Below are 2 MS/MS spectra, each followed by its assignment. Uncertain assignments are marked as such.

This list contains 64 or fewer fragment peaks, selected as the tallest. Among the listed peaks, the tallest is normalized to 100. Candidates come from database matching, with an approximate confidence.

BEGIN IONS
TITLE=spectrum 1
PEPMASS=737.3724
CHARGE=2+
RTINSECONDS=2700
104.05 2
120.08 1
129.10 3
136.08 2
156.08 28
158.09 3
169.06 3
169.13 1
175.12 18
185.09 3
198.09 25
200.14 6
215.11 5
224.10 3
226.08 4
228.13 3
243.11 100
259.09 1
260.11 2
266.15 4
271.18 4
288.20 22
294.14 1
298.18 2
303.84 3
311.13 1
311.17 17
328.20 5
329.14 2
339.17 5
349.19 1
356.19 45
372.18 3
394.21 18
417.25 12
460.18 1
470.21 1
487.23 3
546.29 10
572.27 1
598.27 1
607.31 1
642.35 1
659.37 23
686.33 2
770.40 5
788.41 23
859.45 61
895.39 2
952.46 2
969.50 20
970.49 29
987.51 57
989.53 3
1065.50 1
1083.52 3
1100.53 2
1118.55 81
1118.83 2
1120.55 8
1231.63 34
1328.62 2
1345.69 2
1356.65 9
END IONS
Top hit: [+57.0215]-ANLMQAEIEELR (prob. 70%)
Measured neutral mass: 1472.730 Da
Fragment ions: 104.05 [imm(M)] | 158.09 [y1-NH3] | 175.12 [y1] | 200.14 [int NL-CO] | 215.11 [a2] | 226.08 [b2-NH3] | 228.13 [int NL] | 243.11 [b2] | 259.09 [int EE] | 260.11 [int MQ] | 271.18 [y2-NH3] | 288.20 [y2] | 311.13 [int QAE-H2O] | 328.20 [a3] | 329.14 [int QAE] | 339.17 [b3-NH3] | 356.19 [b3] | 372.18 [int EIE] | 417.25 [y3] | 460.18 [int MQAE] | 470.21 [b4-NH3] | 487.23 [b4] | 546.29 [y4] | 598.27 [b5-NH3] | 607.31 [y10-H2O++] | 642.35 [y5-NH3] | 659.37 [y5] | 686.33 [b6] | 770.40 [y6-H2O] | 788.41 [y6] | 859.45 [y7] | 969.50 [y8-H2O] | 970.49 [y8-NH3] | 987.51 [y8] | 1118.55 [y9] | 1231.63 [y10] | 1345.69 [y11]

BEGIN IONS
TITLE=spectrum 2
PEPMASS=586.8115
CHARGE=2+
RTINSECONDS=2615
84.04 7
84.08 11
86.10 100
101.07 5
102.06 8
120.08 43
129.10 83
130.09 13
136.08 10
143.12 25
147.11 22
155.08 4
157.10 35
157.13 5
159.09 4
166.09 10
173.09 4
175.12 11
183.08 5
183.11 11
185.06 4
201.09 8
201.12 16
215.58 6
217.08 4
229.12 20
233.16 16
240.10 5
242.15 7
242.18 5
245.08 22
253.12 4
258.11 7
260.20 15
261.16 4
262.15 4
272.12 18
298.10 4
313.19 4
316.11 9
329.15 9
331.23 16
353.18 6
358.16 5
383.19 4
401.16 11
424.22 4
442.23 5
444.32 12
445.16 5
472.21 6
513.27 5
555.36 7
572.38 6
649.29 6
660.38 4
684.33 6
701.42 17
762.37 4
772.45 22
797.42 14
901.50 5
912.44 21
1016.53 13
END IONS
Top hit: [+43.0058]-LDEAEQLALK (prob. 45%); [+43.0058]-LDEAEQIALK (prob. 45%)
Measured neutral mass: 1171.608 Da
Fragment ions (best match): 84.04 [imm(E-H2O)] | 84.08 [imm(K-NH3)] | 86.10 [imm(L/I)] | 101.07 [imm(Q)] | 102.06 [imm(E)] | 129.10 [a1] | 130.09 [y1-NH3] | 147.11 [y1] | 157.10 [b1] | 173.09 [int EA-CO] | 183.08 [int EA-H2O] | 201.09 [int EA] | 217.08 [int DE-CO] | 240.10 [int EQ-H2O] | 242.15 [int QL] | 242.18 [y2-H2O] | 245.08 [int DE] | 258.11 [int EQ] | 260.20 [y2] | 272.12 [b2] | 298.10 [int DEA-H2O] | 313.19 [int QLA] | 316.11 [int DEA] | 329.15 [int AEQ] | 331.23 [y3] | 401.16 [b3] | 442.23 [int AEQL] | 444.32 [y4] | 445.16 [int DEAE] | 472.21 [b4] | 555.36 [y5-NH3] | 572.38 [y5] | 701.42 [y6] | 772.45 [y7] | 901.50 [y8] | 1016.53 [y9]

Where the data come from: Source organism: Mus musculus. The study asks whether intra-articular senolytic treatment (UBX0101, a p53/MDM2 interaction inhibitor) changes oxidative post-translational modifications (advanced glycation and lipoxidation end products) and protein abundance in knee joint cartilage of young and aged mice with surgically induced osteoarthritis. Young (10 week) and aged (19 month) male mice received anterior cruciate ligament transection and then vehicle or UBX0101 injections, and cartilage proteins were analysed by label-free proteomics. The enzyme used for digestion was trypsin. Acquired on Q Exactive HF.